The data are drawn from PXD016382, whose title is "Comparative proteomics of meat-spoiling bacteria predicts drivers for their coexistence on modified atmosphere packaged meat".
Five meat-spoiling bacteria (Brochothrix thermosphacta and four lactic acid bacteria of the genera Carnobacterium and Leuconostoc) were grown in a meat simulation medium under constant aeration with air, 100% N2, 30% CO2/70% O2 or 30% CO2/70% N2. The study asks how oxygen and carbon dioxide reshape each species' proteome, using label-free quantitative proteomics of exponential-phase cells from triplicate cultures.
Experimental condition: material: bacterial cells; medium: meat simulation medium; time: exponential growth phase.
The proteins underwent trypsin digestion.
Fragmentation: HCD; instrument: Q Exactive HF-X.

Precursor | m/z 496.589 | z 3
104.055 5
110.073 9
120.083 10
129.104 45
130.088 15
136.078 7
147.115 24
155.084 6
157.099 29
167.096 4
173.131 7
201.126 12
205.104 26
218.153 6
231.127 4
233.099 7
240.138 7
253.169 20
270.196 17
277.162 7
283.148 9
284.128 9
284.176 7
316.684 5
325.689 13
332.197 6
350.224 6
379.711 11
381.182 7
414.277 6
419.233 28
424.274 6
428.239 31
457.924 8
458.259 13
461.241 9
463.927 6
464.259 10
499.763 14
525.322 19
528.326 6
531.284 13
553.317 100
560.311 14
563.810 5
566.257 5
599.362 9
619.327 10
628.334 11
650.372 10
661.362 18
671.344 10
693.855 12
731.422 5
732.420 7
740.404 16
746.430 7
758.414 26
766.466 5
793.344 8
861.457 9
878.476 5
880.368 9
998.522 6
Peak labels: 147.115: y1, 414.277: y4, 528.326: y5, 599.362: y6, 746.430: y7, 861.457: y8, 998.522: y9, 499.763: y9++, 563.810: y10++, 628.334: y11++, 693.855: y12++, 233.099: b2, 566.257: b10++, 129.104: y1-H2O, 130.088: y1-NH3, 619.327: y11-H2O++, 205.104: a2, 104.055: M immonium, 110.073: H immonium, 120.083: F immonium
Match: TMEKHDFANGPIK
Confidence: 99%
Could also be: n/a
Monoisotopic mass: 1486.7238 Da
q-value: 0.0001
From protein: Phenylalanine--tRNA ligase alpha subunit (pheS, A0A1D2K9T7)
Location: 179-191
Taxon: Brochothrix thermosphacta
Order taken from the database: P11-I12